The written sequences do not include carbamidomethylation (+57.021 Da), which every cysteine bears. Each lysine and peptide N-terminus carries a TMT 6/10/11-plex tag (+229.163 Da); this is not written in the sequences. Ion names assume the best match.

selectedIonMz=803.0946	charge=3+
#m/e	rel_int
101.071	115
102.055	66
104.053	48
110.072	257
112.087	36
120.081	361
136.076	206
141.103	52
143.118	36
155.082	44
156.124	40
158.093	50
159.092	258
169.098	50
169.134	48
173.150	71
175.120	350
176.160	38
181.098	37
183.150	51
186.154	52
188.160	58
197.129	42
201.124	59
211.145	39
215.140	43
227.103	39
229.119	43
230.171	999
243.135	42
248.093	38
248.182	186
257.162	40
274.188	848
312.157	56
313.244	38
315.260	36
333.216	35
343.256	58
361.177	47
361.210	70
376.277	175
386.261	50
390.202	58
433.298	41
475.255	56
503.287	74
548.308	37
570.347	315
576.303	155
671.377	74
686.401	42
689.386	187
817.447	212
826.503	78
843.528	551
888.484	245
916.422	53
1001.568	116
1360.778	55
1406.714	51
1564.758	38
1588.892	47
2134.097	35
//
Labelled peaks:
175.120: y1
274.188: y2
843.528: y5
1406.714: y9
361.210: b1
475.255: b2
576.303: b3
689.386: b4
817.447: b5
888.484: b6
1001.568: b7
1564.758: b11
2134.097: b14
158.093: y1-NH3
257.162: y2-NH3
826.503: y5-NH3
671.377: b4-H2O
333.216: a1
548.308: a3
197.129: TL-H2O internal
215.140: TL internal
570.347: DPK internal
101.071: imm(Q)
104.053: imm(M)
112.087: imm(R-NH3)
159.092: imm(W)
230.171: whole tag
Interpretation: MNTLQAIWMMDPKDVR
Estimated probability: 99%
Close rivals: none close
Molecular formula: C100[13C]8H177N25[15N]2O28S3
Calculated monoisotopic mass: 2406.2628 Da
Error: -0.3 ppm
Intensity explained: 65%
Cleavages seen: 10 of 15
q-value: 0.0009
Taxon: Homo sapiens
Neutral mass: 2406.262 Da
Residues the ladder does not order: W8-D11, P12-D14

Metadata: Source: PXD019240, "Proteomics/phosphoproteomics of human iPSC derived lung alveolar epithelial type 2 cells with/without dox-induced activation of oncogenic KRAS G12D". Derived from Homo sapiens. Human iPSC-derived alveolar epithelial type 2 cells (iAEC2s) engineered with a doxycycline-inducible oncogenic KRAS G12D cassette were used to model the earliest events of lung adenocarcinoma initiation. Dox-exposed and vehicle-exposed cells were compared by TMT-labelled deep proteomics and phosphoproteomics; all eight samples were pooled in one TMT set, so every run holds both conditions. Experimental condition: strain: iPSC line with NKX2-1 GFP and SFTPC tdTomato reporters; material: iPSC-derived alveolar epithelial type 2 cells; genotype: doxycycline-inducible KRAS G12D in AAVS1; extract: whole proteome; tmt mix: doxycycline vs vehicle. Digest: trypsin. The instrument was Q Exactive HF-X. Peaks come from MaxQuant's processed lists, in which most multiply charged fragments are given as 1+.